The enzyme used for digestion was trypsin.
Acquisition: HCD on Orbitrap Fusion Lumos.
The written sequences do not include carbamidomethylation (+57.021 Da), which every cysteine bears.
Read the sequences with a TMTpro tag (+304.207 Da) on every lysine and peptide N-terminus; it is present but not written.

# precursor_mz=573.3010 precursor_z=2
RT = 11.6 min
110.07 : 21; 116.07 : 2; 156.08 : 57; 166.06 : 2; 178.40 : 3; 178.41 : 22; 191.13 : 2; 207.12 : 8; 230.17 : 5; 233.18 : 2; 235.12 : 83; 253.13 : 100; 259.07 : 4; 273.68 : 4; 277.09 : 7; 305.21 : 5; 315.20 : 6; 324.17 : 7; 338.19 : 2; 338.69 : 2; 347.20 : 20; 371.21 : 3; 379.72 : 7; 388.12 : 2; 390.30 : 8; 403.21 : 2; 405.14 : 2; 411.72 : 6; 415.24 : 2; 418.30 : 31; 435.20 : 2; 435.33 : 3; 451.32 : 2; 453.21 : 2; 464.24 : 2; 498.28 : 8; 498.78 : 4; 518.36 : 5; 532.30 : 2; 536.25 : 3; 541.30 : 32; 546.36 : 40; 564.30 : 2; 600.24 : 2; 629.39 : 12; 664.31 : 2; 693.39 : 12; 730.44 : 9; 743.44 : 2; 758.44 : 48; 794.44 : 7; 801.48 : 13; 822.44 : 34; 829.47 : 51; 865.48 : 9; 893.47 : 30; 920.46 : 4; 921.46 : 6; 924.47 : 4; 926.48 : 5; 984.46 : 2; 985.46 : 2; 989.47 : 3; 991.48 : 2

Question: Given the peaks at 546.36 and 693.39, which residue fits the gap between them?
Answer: The residue matching the gap of 147.03 is methionine (M) with oxidation, residue mass 147.04.

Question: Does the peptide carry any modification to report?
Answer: Yes; oxidation on M3.

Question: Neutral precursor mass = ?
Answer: 1144.587 Da; that is (m/z − 1.00728) times 2.

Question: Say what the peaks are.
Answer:
- imm. H, 110.07
- y1, 156.08
- y2-H2O, 235.12
- y2, 253.13
- internal M[Oxidation]E-H2O, 259.07
- internal M[Oxidation]E, 277.09
- cleaved tag, 305.21
- y3, 324.17
- a1, 390.30
- internal QM[Oxidation]E, 405.14
- b1, 418.30
- y4-H2O, 435.20
- y4, 453.21
- a2, 518.36
- y5-CH4SO, 536.25
- precursor-CH4SO^2, 541.30
- b2, 546.36
- precursor-H2O^2, 564.30
- y5, 600.24
- b3-CH4SO, 629.39
- y6-CH4SO, 664.31
- b3, 693.39
- b4-CH4SO, 758.44
- a4, 794.44
- b4, 822.44
- b5-CH4SO, 829.47
- a5, 865.48
- b5, 893.47

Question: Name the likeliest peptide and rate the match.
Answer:
1) LQM[Oxidation]EAPH (prob. 99%)